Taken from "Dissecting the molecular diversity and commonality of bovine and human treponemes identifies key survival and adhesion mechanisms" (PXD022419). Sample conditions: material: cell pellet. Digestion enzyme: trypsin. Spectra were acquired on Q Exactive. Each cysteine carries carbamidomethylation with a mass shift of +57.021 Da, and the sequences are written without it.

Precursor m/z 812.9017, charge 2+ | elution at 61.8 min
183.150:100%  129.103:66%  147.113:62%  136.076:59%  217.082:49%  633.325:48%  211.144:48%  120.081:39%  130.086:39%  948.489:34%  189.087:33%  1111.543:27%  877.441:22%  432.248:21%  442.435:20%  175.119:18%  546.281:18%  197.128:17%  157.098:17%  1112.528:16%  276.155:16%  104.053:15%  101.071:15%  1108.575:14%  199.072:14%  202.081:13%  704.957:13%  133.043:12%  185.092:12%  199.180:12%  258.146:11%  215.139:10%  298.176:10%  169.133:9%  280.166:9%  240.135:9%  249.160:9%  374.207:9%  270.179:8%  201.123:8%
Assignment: SESPIYAMLSNGVEK
Estimated confidence: near certain, 99%
Could also be: none
Error: +4.6 ppm
Matched intensity: 77%
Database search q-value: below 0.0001
Source protein: BMP family ABC transporter substrate-binding protein (tpn, A0A0B7GZX0)
Order taken from the database: S1-E2, S3-I5, M8-L9, G12-V13
Fragment annotation: 147.113 = y1 | 276.155 = y2 | 432.248 = y4 | 546.281 = y5 | 633.325 = y6 | 877.441 = y8 | 948.489 = y9 | 1111.543 = y10 | 217.082 = b2 | 129.103 = y1-H2O | 130.086 = y1-NH3 | 258.146 = y2-H2O | 199.072 = b2-H2O | 189.087 = a2 | 157.098 = GV internal | 183.150 = PI-CO internal | 185.092 = SP internal | 201.123 = LS internal | 202.081 = SN internal | 211.144 = PI internal | 280.166 = SPI-H2O internal | 298.176 = SPI internal | 374.207 = PIY internal | 104.053 = imm. M | 136.076 = imm. Y